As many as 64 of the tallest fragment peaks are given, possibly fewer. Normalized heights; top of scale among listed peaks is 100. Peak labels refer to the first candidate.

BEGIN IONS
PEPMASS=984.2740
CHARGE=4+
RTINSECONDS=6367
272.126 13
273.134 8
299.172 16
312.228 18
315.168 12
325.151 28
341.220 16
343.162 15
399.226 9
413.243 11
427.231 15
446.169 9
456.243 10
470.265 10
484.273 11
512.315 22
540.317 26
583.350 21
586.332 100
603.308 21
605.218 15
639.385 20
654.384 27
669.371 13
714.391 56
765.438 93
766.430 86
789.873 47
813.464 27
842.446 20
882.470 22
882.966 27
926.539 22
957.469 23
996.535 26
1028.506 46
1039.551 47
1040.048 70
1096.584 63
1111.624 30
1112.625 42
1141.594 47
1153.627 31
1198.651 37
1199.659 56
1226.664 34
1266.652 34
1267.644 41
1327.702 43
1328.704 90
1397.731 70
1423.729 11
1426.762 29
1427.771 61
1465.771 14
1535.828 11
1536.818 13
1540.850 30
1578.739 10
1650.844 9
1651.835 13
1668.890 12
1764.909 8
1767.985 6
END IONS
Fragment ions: 765.438 [y7]; 1266.652 [y12]; 1535.828 [y15]; 1650.844 [y16]; 882.470 [y17^2]; 1039.551 [y20^2]; 312.228 [b3]; 512.315 [b5]; 583.350 [b6]; 654.384 [b7]; 842.446 [b9]; 957.469 [b10]; 1028.506 [b11]; 1141.594 [b12]; 272.126 [internal AEA]; 315.168 [internal LSN]; 341.220 [internal NLL]; 343.162 [internal AEAA]; 399.226 [internal LDAV]; 413.243 [internal VLAE]; 456.243 [internal NLLD]; 882.966 [y17^2+i]; 1040.048 [y20^2+i]; 1651.835 [y16+i]
Proposed sequence: VVLAEAAGMDALPSSAFLLSNLLDAVVATAEEPPPKNGR - 90%
Elemental formula: C174H285N45O56S
Error: +2.8 ppm
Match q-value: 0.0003
Neutral mass: 3933.067 Da
Residues whose order the peaks leave open: V1-L3, A4-E5, G8-M9, P13-L19, S20-L22, A25-V27, A28-E32, P33-R39

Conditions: Organism: Mus musculus. Recorded for this sample: material: nuclear extract; extract: GFP-trap immunoprecipitate. Digestion enzyme: trypsin. MS instrument: Q Exactive HF-X | fragmentation: HCD.